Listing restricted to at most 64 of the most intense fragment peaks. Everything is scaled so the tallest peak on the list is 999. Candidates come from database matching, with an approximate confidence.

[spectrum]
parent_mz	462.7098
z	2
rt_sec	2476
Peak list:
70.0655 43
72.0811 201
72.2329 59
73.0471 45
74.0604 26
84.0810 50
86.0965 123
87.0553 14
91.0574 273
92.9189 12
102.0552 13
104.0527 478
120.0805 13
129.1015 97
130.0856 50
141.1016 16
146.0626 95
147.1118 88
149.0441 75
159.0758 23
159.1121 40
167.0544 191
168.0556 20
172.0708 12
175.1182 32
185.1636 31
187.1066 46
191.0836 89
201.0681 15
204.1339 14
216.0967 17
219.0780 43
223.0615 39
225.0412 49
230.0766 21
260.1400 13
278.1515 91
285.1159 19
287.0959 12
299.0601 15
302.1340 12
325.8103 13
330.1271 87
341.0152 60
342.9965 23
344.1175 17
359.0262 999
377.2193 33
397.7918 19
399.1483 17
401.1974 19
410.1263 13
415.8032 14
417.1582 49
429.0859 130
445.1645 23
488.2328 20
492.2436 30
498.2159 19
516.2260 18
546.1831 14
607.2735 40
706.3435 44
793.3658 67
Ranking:
1) MSVDDVMK [very high]
Modifications: none | Chemical formula: C37H65N9O14S2 | Theoretical neutral mass: 923.4092 Da | Matched intensity: 36% | Cleavages seen: 7 of 7 | Source protein: UDP-glucose 4-epimerase (capD, A0A0K2GG11) | Position in protein: 68-75 | Organism: Nitrospira moscoviensis
Explained peaks: 72.0811 = V immonium; 84.0810 = K-NH3 immonium; 104.0527 = M immonium; 129.1015 = y1-H2O; 130.0856 = y1-NH3; 147.1118 = y1; 191.0836 = a2; 201.0681 = b2-H2O; 219.0780 = b2; 260.1400 = y2-H2O; 278.1515 = y2; 302.1340 = SVD internal; 330.1271 = VDD internal; 377.2193 = y3; 417.1582 = SVDD internal; 492.2436 = y4; 607.2735 = y5; 706.3435 = y6; 793.3658 = y7

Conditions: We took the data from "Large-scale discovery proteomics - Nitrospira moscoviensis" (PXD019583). Biological source: Nitrospira moscoviensis. Sample details: run type: fraction series; strain: M-1; genome: NZ_CP011801.1; material: cells; medium: NOB mineral salts medium with nitrite; setting: membrane bioreactor, steady state; extract: soluble protein fraction, high pH reversed-phase fractionated; fraction: high pH fraction 2. The proteins were cleaved with trypsin. Run on Q Exactive.